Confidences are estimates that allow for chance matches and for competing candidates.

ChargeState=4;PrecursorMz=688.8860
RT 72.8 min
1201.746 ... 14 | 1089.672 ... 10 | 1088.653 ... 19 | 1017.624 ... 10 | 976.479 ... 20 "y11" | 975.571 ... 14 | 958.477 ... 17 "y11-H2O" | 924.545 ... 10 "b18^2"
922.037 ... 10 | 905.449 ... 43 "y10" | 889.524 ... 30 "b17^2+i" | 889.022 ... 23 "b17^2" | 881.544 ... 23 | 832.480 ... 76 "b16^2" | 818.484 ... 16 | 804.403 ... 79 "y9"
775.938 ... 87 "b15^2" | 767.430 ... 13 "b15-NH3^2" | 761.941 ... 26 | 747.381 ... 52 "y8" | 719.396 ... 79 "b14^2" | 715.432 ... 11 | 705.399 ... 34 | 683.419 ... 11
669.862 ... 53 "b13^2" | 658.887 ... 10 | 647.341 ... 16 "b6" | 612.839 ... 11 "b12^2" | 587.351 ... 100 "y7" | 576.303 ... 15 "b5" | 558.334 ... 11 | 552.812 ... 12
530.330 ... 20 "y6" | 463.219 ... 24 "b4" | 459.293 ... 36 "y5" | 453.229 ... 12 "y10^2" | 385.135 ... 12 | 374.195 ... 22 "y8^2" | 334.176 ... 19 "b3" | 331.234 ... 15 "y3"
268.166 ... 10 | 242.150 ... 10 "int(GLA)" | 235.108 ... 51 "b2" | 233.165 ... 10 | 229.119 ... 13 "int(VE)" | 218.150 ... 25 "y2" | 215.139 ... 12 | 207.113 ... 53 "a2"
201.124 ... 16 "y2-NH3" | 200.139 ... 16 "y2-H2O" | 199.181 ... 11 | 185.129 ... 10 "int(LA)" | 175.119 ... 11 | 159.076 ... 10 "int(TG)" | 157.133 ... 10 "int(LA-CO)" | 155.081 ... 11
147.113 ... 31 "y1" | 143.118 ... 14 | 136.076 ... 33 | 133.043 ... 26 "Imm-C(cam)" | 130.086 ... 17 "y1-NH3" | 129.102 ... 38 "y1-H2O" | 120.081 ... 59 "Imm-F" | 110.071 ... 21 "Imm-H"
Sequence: SFVELAKGLAAHNVLLLATGC(+57.02)GAGALAK
Confidence: firm
Not ruled out: none in contention
Modifications: carbamidomethylation on C21
Elemental formula: C123H206N34O35S
Precursor error: +1.6 ppm
Share of listed intensity explained: 78%
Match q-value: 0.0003
Residues whose order the peaks leave open: S1-F2, K7-H12, G24-A25

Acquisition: Peptides were generated by digestion with trypsin. Mass spectrometer: Orbitrap Exploris 480. Fragmentation method: HCD.